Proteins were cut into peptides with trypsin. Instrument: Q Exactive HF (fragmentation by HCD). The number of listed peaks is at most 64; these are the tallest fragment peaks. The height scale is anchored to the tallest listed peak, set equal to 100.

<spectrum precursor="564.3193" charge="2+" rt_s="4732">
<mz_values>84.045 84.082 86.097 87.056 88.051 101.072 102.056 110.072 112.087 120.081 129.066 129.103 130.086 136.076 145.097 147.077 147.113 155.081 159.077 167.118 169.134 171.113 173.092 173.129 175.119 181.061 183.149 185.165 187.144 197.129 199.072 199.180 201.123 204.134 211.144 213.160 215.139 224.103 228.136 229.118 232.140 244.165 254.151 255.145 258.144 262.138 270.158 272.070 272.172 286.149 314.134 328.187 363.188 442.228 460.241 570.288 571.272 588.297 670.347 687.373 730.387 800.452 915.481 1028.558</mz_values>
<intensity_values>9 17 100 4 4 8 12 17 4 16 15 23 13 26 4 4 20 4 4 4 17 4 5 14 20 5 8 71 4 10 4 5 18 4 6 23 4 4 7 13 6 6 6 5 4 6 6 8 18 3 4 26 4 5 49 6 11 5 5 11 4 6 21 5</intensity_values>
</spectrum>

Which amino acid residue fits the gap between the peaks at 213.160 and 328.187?
Peak-to-peak difference 115.027; matches aspartate (D), residue mass 115.027.

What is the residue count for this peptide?
Number of residues: 10.

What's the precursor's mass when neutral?
Multiplying (m/z − 1.00728) by 2 gives a neutral mass of 1126.624 Da.

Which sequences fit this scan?
VIDLINTDPK
P(correct): 98%

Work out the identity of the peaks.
{"imm. K-NH3": 84.08, "imm. L/I": 86.10, "imm. N": 87.06, "y1-H2O": 129.10, "y1-NH3": 130.09, "y1": 147.11, "a2": 185.17, "internal ID-CO": 201.12, "b2": 213.16, "internal IN": 228.14, "internal ID": 229.12, "y2": 244.17, "internal TDP": 314.13, "b3": 328.19, "y4-H2O": 442.23, "y4": 460.24, "y6-NH3": 670.35, "y6": 687.37, "y7": 800.45, "y8": 915.48, "y9": 1028.56}